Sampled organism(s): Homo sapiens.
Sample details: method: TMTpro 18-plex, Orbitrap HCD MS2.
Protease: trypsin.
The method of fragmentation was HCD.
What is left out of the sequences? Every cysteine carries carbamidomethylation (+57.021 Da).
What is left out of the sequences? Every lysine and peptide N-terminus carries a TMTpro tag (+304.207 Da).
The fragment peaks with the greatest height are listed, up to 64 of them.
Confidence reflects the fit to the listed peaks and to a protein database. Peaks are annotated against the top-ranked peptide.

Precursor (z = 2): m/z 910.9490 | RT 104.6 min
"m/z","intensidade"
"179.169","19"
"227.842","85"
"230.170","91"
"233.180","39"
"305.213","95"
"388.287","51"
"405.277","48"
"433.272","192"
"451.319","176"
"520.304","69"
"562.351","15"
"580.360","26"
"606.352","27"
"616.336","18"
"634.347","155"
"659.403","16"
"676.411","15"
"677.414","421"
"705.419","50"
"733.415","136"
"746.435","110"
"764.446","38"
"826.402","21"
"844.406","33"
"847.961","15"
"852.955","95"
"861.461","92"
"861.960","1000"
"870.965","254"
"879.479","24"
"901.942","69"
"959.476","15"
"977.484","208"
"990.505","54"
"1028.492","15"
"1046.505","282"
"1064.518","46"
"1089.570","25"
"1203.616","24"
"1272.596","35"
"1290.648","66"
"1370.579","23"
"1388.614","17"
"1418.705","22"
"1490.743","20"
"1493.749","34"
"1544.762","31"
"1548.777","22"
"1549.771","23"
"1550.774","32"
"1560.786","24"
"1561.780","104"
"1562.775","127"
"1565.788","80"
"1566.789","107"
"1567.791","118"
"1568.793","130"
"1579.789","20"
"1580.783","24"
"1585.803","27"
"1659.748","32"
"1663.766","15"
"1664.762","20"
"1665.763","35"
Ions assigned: y1 (451.32) | y2 (580.36) | y3 (677.41) | y4 (844.41) | y9 (1388.61) | b1 (433.27) | b2 (520.30) | b3 (634.35) | b4 (733.42) | b6 (977.48) | b9 (1370.58) | y2-H2O (562.35) | y3-H2O (659.40) | y4-H3PO4 (746.44) | y4-H2O (826.40) | y5-H3PO4 (861.46) | y6-H3PO4 (990.51) | y7-H3PO4 (1089.57) | y8-H3PO4 (1203.62) | y9-H3PO4 (1290.65) | b3-H2O (616.34) | b6-H2O (959.48) | b7-H3PO4 (1046.51) | b9-H3PO4 (1272.60) | a1 (405.28) | a3 (606.35) | a4 (705.42) | precursor-H3PO4²⁺ (861.96) | precursor-H2O²⁺ (901.94) | whole tag (305.21)
Best candidate: QSNVEDS[Phospho]PEK [confident, 99%]
Modifications: phosphorylation on S7
Molecular formula: C61[13C]14H124N15[15N]4O30P
Calculated monoisotopic mass: 1819.8850 Da
Precursor error: -0.9 ppm
Matched intensity: 66%
Cleavages seen: 8 of 9
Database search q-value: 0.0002
Taxon: Homo sapiens
Observed mass: 1819.883 Da